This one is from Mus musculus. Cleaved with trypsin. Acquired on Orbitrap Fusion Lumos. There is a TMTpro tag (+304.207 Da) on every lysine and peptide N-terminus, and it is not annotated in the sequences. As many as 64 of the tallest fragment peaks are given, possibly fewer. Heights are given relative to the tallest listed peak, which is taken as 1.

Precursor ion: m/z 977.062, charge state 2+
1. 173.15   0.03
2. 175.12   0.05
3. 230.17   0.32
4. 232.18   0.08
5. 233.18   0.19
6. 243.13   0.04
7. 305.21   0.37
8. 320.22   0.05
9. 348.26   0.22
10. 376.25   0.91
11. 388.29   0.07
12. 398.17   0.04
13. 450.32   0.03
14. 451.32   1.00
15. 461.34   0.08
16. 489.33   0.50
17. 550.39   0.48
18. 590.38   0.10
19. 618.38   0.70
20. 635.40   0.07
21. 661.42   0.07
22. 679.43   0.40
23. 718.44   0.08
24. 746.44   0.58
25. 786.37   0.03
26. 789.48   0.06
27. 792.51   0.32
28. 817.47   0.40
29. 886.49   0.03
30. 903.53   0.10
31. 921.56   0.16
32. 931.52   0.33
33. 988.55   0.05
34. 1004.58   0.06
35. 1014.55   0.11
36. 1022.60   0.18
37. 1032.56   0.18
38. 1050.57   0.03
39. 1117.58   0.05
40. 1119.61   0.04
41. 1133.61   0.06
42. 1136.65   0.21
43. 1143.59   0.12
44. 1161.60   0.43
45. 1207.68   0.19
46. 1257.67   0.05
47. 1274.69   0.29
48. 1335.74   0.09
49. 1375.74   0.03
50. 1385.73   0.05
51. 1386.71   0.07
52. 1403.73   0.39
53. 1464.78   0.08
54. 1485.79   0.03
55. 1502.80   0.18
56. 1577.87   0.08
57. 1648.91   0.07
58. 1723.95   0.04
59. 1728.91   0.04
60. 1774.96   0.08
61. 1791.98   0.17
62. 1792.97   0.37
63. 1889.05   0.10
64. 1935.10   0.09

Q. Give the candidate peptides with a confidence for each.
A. ALEQANTELEVK
How sure: 99%

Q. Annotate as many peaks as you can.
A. 451.32: y1 +K | 550.39: y2 +V | 679.43: y3 +E | 792.51: y4 +L | 921.56: y5 +E | 1022.60: y6 +T | 1136.65: y7 +N | 1207.68: y8 +A | 1335.74: y9 +Q | 1464.78: y10 +E | 1577.87: y11 +L | 376.25: b1 +A | 489.33: b2 +L | 618.38: b3 +E | 746.44: b4 +Q | 817.47: b5 +A | 931.52: b6 +N | 1032.56: b7 +T | 1161.60: b8 +E | 1274.69: b9 +L | 1403.73: b10 +E | 1502.80: b11 +V | 661.42: y3-H2O | 1014.55: b7-H2O | 1143.59: b8-H2O | 1257.67: b9-NH3 | 1385.73: b10-H2O | 1386.71: b10-NH3 | 348.26: a1 | 461.34: a2 | 590.38: a3 | 718.44: a4 | 789.48: a5 | 1133.61: a8 | 1375.74: a10 | 243.13: int(LE) | 305.21: intact tag

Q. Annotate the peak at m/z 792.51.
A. The ion observed at m/z 792.51 is y4. It represents the last 4 residues (LEVK), charge 1+.

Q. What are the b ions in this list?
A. b1, b2, b3, b4, b5, b6, b7, b8, b9, b10 and b11.